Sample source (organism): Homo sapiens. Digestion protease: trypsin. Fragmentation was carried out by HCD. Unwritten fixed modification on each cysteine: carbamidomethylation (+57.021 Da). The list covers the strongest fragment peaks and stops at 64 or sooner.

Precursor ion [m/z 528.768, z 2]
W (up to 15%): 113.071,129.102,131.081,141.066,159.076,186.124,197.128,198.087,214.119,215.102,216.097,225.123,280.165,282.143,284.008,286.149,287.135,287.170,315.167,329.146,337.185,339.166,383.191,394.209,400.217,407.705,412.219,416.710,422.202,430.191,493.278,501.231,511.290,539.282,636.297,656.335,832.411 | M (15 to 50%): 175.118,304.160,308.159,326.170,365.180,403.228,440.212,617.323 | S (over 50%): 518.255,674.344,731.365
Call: [-17.0265]-QLTGGVDVER
ID confidence: 99%
Modifications: cyclisation to pyroglutamate on the N-terminus
Formula: C44H73N13O17
Calculated mass: 1055.5247 Da
Matched intensity: 92%
Precursor neutral mass: 1055.521 Da
Residues the ladder does not order: Q1-L2
Peak labels: 131.081: internal TG-CO | 141.066: internal TG-H2O | 159.076: internal TG | 175.118: y1 | 197.128: a2 | 198.087: internal TGG-H2O | 214.119: internal GGV | 215.102: internal VD | 216.097: internal TGG | 225.123: b2 | 286.149: y2-H2O | 287.135: y2-NH3 | 304.160: y2 | 308.159: b3-H2O | 315.167: internal TGGV | 326.170: b3 | 329.146: internal GGVD | 365.180: b4-H2O | 383.191: b4 | 403.228: y3 | 407.705: y8-H2O++ | 412.219: a5 | 416.710: y8++ | 422.202: b5-H2O | 440.212: b5 | 501.231: y4-NH3 | 518.255: y4 | 539.282: b6 | 617.323: y5 | 636.297: b7-H2O | 656.335: y6-H2O | 674.344: y6 | 731.365: y7 | 832.411: y8